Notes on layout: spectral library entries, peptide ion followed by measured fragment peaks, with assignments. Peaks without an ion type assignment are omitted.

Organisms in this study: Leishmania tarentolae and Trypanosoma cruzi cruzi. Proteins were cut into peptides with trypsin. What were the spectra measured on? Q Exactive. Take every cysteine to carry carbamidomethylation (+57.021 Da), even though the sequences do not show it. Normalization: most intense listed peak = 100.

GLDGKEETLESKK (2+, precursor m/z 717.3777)
- 129.1027 ... 100 [y1-H2O+]
- 143.1183 ... 48 [a2+]
- 171.1133 ... 23 [b2+]
- 963.4995 ... 22 [y8+]
- 147.1133 ... 20 [y1+]
- 362.2408 ... 19 [y3+]
- 186.1239 ... 18 [int GK]
- 216.1349 ... 16 [int SK]
- 834.4631 ... 12 [y7+]
- 130.0871 ... 11 [y1-NH3+]
- 1263.6326 ... 10 [y11+]
- 275.2080 ... 9 [y2+]
- 286.1401 ... 8 [b3+]
- 1148.6091 ... 7 [y10+]
- 491.2830 ... 7 [y4+]
- 600.2968 ... 6 [b6+]
- 705.4149 ... 6 [y6+]
- 471.2573 ... 6 [b5+]
- 1159.5458 ... 5 [b11+]
- 945.4901 ... 5 [y8-H2O+]
- 1091.5889 ... 5 [y9+]
- 729.3340 ... 4 [b7+]
- 301.1513 ... 4 [int DGK]
- 582.2878 ... 3 [b6-H2O+]
- 943.4645 ... 3 [b9+]
- 198.1241 ... 3 [int SK-H2O]
- 343.1638 ... 3 [b4+]
- 453.2450 ... 3 [b5-H2O+]
- 430.1950 ... 3 [int DGKE]
- 1287.6583 ... 3 [b12+]
Conf.: near certain, 99%

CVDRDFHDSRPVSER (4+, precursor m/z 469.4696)
- 415.7274 ... 100 [y7++]
- 646.2614 ... 95 [b5+]
- 232.1111 ... 85 [a2+]
- 587.3145 ... 53 [y5+]
- 175.1192 ... 53 [y1+]
- 473.2409 ... 42 [y8++]
- 361.5171 ... 34 [y9+++]
- 629.2357 ... 31 [b5-NH3+]
- 133.0431 ... 31 [a1+]
- 391.1938 ... 30 [y3+]
- 793.3273 ... 25 [b6+]
- 541.7717 ... 24 [y9++]
- 285.1335 ... 21 [int FH]
- 410.5403 ... 20 [y10+++]
- 765.3355 ... 18 [a6+]
- 465.2137 ... 12 [precursor-NH3++++]
- 244.1399 ... 11 [int SR]
- 253.0932 ... 10 [int HD]
- 158.0925 ... 10 [y1-NH3+]
- 359.1682 ... 9 [int DSR]
- 257.1396 ... 8 [int FH-CO]
- 490.2593 ... 8 [y4+]
- 572.2758 ... 8 [y14+++]
- 531.2324 ... 8 [b4+]
- 400.1626 ... 7 [int DFH]
- 272.1349 ... 6 [int DR]
- 776.2950 ... 6 [b6-NH3+]
- 514.2094 ... 6 [b4-NH3+]
- 304.1629 ... 5 [y2+]
- 260.1065 ... 5 [b2+]
- 523.2169 ... 5 [b8++]
Conf.: near certain, 99%

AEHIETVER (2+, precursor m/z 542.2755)
- 746.4026 ... 100 [y6+]
- 110.0715 ... 96 [imm. H]
- 442.2354 ... 96 [y7++]
- 633.3222 ... 89 [y5+]
- 338.1453 ... 64 [b3+]
- 223.1554 ... 34 [int HI-CO]
- 175.1193 ... 34 [y1+]
- 504.2781 ... 27 [y4+]
- 320.1349 ... 19 [b3-H2O+]
- 883.4676 ... 19 [y7+]
- 251.1485 ... 15 [int HI]
- 615.3044 ... 15 [y5-H2O+]
- 267.1085 ... 13 [int EH]
Conf.: near certain, 99%